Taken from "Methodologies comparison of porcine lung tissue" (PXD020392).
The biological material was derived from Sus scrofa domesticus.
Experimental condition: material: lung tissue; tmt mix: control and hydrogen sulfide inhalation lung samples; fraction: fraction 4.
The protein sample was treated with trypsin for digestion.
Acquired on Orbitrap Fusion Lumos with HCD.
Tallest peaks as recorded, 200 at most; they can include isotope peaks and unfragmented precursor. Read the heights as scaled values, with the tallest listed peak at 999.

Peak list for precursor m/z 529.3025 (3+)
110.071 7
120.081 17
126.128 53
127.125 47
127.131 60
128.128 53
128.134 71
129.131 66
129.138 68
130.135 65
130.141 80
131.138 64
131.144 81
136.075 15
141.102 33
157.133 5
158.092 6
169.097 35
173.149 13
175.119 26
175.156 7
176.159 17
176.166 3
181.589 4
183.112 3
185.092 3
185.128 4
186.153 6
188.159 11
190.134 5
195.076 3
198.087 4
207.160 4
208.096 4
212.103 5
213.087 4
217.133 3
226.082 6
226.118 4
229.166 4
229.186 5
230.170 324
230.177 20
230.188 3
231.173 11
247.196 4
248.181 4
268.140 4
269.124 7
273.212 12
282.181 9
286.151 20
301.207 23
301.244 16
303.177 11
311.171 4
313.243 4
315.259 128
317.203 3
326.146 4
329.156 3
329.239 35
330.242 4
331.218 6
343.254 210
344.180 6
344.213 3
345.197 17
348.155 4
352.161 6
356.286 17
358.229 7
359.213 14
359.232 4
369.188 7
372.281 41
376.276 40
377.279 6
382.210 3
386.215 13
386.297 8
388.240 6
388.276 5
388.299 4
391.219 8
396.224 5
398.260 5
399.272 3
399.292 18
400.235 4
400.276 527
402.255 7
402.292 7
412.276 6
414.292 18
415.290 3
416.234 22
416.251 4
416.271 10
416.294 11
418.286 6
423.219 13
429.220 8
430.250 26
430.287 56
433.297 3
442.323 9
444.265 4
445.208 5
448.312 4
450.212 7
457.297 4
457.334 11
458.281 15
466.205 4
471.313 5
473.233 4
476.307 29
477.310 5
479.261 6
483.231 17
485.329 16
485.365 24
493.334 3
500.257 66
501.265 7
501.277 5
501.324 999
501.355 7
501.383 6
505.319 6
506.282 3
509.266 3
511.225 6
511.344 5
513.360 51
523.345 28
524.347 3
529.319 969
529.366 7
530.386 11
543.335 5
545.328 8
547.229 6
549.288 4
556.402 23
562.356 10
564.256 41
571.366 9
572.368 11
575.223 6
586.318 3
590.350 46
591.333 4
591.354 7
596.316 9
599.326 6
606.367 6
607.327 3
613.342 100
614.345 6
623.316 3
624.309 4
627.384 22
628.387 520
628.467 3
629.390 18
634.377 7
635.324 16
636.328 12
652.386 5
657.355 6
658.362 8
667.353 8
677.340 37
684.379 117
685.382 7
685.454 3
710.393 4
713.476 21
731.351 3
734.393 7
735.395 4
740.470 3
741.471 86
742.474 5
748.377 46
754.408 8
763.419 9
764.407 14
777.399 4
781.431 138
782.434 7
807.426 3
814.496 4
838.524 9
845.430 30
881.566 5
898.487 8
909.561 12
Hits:
#1 [+229.1629]-IGLDLPALNM[+15.9949]QR: 99%
Modifications: a TMT 6/10/11-plex tag on the N-terminus and oxidation on M10 | Theoretical neutral mass: 1584.8861 Da | Neutral mass: 1584.886 Da | Residues whose order the peaks leave open: none
Peak assignments: 175.119 -> y1; 303.177 -> y2; 450.212 -> y3; 564.256 -> y4; 677.340 -> y5; 748.377 -> y6; 845.430 -> y7; 423.219 -> y7++; 343.254 -> b1; 400.276 -> b2; 513.360 -> b3; 628.387 -> b4; 741.471 -> b5; 838.524 -> b6; 909.561 -> b7; 158.092 -> y1-NH3; 286.151 -> y2-NH3; 386.215 -> y3-CH4SO; 500.257 -> y4-CH4SO; 547.229 -> y4-NH3; 613.342 -> y5-CH4SO; 684.379 -> y6-CH4SO; 731.351 -> y6-NH3; 781.431 -> y7-CH4SO; 391.219 -> y7-CH4SO++; 315.259 -> a1; 372.281 -> a2; 485.365 -> a3; 713.476 -> a5; 881.566 -> a7; 141.102 -> internal-PA-CO; 157.133 -> internal-AL-CO; 169.097 -> internal-PA; 185.128 -> internal-AL; 282.181 -> internal-LPA; 396.224 -> internal-PALN; 230.170 -> cleaved tag; 126.128 -> reporter; 127.125 -> reporter; 127.131 -> reporter; 128.128 -> reporter; 128.134 -> reporter; 129.131 -> reporter; 129.138 -> reporter; 130.135 -> reporter; 130.141 -> reporter; 131.138 -> reporter; 131.144 -> reporter; 231.173 -> cleaved tag isotope; 501.265 -> y4-CH4SO isotope; 614.345 -> y5-CH4SO isotope; 629.390 -> b4 isotope; 685.382 -> y6-CH4SO isotope; 742.474 -> b5 isotope; 782.434 -> y7-CH4SO isotope